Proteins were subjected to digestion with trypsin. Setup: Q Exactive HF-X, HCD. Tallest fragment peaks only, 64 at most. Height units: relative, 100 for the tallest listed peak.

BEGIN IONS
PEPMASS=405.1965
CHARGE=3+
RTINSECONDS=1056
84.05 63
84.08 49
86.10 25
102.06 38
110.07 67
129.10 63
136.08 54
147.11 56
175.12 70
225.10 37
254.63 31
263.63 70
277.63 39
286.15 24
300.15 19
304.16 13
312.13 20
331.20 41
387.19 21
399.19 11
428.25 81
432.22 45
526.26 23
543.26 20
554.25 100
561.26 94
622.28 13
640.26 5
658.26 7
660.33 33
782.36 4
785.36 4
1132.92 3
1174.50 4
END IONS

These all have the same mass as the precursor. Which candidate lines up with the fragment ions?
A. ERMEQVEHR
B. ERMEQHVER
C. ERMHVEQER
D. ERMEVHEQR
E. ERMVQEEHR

Candidate C: ERMHVEQER. A count of matched b and y ions gives 4 for A, 4 for B, 9 for C, 5 for D and 4 for E.

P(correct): 99%
Fragment matches: {"554.25": "b4", "561.26": "y4", "175.12": "y1", "110.07": "Imm-H", "84.05": "Imm-E-H2O", "432.22": "y3", "277.63": "b4^2", "102.06": "a1", "660.33": "y5", "286.15": "b2", "526.26": "a4", "543.26": "y4-H2O", "304.16": "y2", "782.36": "b6"}